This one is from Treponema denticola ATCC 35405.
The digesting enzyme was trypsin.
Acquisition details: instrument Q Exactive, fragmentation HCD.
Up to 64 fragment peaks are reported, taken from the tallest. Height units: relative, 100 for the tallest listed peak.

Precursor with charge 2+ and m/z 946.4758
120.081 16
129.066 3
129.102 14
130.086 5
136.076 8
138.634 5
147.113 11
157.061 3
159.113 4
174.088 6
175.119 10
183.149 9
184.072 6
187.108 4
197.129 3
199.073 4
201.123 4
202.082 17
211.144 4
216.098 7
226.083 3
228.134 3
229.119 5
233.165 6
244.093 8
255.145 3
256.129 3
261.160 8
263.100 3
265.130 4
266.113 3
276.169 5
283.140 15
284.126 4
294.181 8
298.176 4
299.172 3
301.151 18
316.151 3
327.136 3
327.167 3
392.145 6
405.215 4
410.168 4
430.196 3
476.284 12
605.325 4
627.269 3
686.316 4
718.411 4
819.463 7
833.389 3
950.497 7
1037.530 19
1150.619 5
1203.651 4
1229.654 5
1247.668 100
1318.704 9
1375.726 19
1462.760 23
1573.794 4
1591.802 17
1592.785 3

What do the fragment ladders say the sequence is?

Precursor m/z 946.4758, charge 2+, neutral mass 1890.937 Da.

y series, reading in from the C-terminus, initial value water plus a proton (19.018):
y1 175.119: +156.101 = R
y2 276.169: +101.050 = T
y4 476.284: +200.115 = a gap that fits L/I + S, or T + V (order open)
y5 605.325: +129.041 = E
y6 718.411: +113.086 = L/I
y7 819.463: +101.052 = T
y8 950.497: +131.034 = M
y9 1037.530: +87.033 = S
y10 1150.619: +113.089 = L/I
y11 1247.668: +97.049 = P
y12 1318.704: +71.036 = A
y13 1375.726: +57.022 = G
y14 1462.760: +87.034 = S
y15 1591.802: +129.042 = E
Delta mass, final y ion to intact peptide (MH+): 300.14 = residues not identified by this step

b fragments, read from the N-terminus, starting with one proton (1.007):
b2 202.082: +201.075 = a gap that fits N + S (order open)
b3 301.151: +99.069 = V
b4 430.196: +129.045 = E

These steps get as far as [201.075 Da]VESGAPLSMTLE[200.115 Da]TR, leaving the gaps open. Each L may be isoleucine.

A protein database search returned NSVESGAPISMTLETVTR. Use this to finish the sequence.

201.075: NS, 201.075 by calculation
200.115: TV, 200.116 by calculation
Whole peptide: calculated 1890.936 Da, measured 1890.937.

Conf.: almost certain, 99%
Peak assignments: 175.12 y1, 276.17 y2, 476.28 y4, 605.33 y5, 718.41 y6, 819.46 y7, 950.50 y8, 1037.53 y9, 1150.62 y10, 1247.67 y11, 1318.70 y12, 1375.73 y13, 1462.76 y14, 1591.80 y15, 202.08 b2, 301.15 b3, 430.20 b4, 1229.65 y11-H2O, 1573.79 y15-H2O, 184.07 b2-H2O, 283.14 b3-H2O, 284.13 b3-NH3, 627.27 b7-H2O, 174.09 a2, 129.07 internal GA, 159.11 internal SV-CO, 183.15 internal PI-CO, 187.11 internal SV, 201.12 internal IS, 211.14 internal PI, 216.10 internal SGA, 229.12 internal VE, 298.18 internal PIS, 316.15 internal SVE